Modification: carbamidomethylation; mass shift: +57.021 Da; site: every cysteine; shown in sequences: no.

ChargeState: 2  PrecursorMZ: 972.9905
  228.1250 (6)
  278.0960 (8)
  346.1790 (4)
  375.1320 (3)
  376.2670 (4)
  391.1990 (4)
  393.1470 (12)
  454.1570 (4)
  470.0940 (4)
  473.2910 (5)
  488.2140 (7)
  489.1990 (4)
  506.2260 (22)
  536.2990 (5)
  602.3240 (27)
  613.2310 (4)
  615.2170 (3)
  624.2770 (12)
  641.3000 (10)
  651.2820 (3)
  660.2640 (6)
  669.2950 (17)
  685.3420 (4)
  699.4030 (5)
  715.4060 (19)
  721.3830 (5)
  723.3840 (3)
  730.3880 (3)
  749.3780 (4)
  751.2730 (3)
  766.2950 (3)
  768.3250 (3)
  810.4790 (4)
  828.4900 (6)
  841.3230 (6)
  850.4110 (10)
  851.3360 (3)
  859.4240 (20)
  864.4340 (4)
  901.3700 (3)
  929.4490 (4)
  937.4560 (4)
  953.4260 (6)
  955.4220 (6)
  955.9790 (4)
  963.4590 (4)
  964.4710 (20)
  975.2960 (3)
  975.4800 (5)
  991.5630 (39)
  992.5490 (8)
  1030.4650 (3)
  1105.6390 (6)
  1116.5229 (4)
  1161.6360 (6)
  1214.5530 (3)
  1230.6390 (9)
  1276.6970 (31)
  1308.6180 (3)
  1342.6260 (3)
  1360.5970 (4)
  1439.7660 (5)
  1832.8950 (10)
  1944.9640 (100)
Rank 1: LNYDYN(+0.98)GIYLLELNAR (55%) or something else (45%)
Marked peaks: 391.1990 b3; 473.2910 y4; 488.2140 b4-18; 489.1990 b4-17; 506.2260 b4; 602.3240 y5; 651.2820 b5-18; 669.2950 b5; 715.4060 y6; 766.2950 b6-18; 810.4790 y7-18; 828.4900 y7; 841.3230 b7; 850.4110 y14-18^2; 859.4240 y14^2; 964.4710 p-17^2; 991.5630 y8; 1276.6970 y11; 1439.7660 y12; 1944.9640 p

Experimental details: The sample comes from Flavobacterium johnsoniae. Protease: trypsin. Instrument used: timsTOF Pro.